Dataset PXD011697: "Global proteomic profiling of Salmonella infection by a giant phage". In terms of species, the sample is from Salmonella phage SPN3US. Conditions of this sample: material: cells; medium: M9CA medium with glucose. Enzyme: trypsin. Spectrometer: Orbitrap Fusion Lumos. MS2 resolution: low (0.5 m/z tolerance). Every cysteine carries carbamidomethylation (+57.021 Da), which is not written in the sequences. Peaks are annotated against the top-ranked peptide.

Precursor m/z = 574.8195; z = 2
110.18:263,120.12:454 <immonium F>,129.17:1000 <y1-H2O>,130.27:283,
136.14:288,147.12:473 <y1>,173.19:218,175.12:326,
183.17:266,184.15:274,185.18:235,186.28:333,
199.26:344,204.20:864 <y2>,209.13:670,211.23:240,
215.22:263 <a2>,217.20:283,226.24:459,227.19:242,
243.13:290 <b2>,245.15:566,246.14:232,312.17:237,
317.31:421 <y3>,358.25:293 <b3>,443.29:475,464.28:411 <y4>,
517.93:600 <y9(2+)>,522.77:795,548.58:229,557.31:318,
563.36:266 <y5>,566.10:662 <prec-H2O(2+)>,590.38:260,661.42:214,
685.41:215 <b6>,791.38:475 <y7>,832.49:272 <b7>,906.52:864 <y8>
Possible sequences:
#1 NKDDLVFIGK - firm
Mods: none
Precursor error: +0.6 ppm
Cleavages seen: 8 of 9
From protein: ribonuclease H (SPN3US_0207, G5DEV0)
Position in protein: 266-275
Organism: Salmonella phage
Precursor neutral mass: 1147.624 Da
Residues whose order the peaks leave open: D4-L5